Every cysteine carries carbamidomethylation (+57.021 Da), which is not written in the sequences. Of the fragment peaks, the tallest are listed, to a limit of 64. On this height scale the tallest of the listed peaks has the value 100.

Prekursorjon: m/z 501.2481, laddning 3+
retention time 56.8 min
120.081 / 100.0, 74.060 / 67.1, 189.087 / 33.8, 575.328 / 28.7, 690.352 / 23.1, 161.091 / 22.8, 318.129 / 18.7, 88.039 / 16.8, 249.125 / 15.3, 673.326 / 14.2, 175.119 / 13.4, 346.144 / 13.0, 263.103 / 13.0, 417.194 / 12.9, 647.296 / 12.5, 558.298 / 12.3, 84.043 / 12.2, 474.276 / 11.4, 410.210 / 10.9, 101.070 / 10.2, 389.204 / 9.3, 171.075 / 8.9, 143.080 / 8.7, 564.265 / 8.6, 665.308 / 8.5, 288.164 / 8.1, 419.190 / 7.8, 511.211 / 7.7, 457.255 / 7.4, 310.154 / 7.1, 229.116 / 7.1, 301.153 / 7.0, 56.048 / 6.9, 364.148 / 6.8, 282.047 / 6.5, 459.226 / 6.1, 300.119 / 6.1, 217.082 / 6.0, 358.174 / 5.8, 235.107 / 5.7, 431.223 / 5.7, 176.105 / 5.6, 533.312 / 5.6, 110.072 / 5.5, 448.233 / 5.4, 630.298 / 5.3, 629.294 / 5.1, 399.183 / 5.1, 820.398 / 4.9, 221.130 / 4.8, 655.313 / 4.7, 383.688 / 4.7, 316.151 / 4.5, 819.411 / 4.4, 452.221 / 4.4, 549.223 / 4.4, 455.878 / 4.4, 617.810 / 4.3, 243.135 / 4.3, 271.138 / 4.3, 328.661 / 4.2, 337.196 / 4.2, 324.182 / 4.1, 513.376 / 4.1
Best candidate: TSEVFTFDTQK[+43.0058]R
Match confidence: good
Chemical formula: C65H100N18O23 | Precursor mass error: +1.1 ppm | Share of listed intensity explained: 78% | Taxon: Haloferax mediterranei
Fragment matches:
- 120.081: immonium F
- 74.060: a1
- 189.087: b2
- 575.328: y4
- 690.352: y5
- 161.091: a2
- 318.129: b3
- 88.039: immonium D
- 249.125: int FT
- 673.326: y5-17
- 175.119: y1
- 263.103: int FD
- 417.194: b4
- 647.296: b6-18
- 558.298: y4-17
- 84.043: immonium E-18
- 474.276: y3
- 410.210: y6-18^2+
- 101.070: immonium Q
- 389.204: a4
- 171.075: b2-18
- 564.265: b5
- 665.308: b6
- 288.164: y4^2+
- 457.255: y3-17
- 229.116: int EV
- 364.148: int TFD
- 300.119: b3-18
- 217.082: int SE
- 235.107: int FD-28
- 399.183: b4-18
- 820.398: y6-17
- 221.130: int FT-28
- 655.313: b11-18^2+
- 316.151: int SEV
- 819.411: y6-18

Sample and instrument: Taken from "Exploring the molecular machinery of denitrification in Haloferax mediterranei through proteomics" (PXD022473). Species: Haloferax mediterranei ATCC 33500. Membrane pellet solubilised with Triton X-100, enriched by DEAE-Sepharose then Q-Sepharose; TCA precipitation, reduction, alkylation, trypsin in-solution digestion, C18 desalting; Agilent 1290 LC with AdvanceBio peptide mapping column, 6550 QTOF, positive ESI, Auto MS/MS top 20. The sample: strain: R-4 (ATCC 33500); material: membrane fraction (detergent micelles); genotype: wild type; treatment: anaerobic with 50 mM nitrate (denitrifying); time: 6 days anaerobic incubation; medium: 20% salt water with 0.5% yeast extract; extract: Triton X-100 solubilised membrane proteins; method: reversed-phase peptide LC, positive ESI QTOF, Auto MS/MS. Proteolytic enzyme: trypsin. How were the ions fragmented? By CID.